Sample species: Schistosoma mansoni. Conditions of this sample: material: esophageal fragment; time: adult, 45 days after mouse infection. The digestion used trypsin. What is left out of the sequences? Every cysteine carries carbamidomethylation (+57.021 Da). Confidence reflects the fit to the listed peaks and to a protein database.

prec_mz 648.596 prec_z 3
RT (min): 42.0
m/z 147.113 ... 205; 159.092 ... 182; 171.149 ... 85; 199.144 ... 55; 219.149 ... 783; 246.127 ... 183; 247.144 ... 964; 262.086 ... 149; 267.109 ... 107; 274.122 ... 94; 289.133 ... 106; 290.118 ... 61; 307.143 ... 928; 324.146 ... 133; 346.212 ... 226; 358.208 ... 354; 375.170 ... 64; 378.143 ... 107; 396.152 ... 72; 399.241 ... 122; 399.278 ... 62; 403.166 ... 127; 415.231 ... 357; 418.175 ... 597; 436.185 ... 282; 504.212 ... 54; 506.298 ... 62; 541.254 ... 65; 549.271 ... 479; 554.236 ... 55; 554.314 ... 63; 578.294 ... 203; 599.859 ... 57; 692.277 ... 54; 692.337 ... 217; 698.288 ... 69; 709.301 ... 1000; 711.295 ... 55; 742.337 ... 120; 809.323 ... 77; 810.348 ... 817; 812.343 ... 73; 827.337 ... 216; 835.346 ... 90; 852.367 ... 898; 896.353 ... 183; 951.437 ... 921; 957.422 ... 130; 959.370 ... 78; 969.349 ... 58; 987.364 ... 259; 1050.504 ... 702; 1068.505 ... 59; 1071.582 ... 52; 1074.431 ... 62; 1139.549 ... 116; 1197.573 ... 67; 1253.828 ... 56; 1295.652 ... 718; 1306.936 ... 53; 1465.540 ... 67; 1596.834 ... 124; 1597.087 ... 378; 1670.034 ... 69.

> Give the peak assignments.
147.113: y_1
307.143: y_2
436.185: y_3
549.271: y_4
709.301: y_5
810.348: y_6
957.422: y_7
698.288: b_6
827.337: b_7
987.364: b_8
289.133: y_2-18
290.118: y_2-17
418.175: y_3-18
692.277: y_5-17
809.323: b_7-18
969.349: b_8-18
959.370: a_8
375.170: int(TCI)
378.143: int(HEE-18)
396.152: int(HEE)
403.166: int(CIE)
504.212: int(TCIE)
554.236: int(TWHE)
159.092: immonium W

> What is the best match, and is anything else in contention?
GSTWHEECFTCIECK (0.99)
Probable second peptide in the scan: VFVVCNYGPGGK, 2+, precursor 648.82. Ions: b_2 247.144, b_3 346.212, y_4 358.208, y_5 415.231, y_6 578.294, y_7 692.337, y_8 852.367, y_9 951.437, y_10 1050.504, y_11 1197.573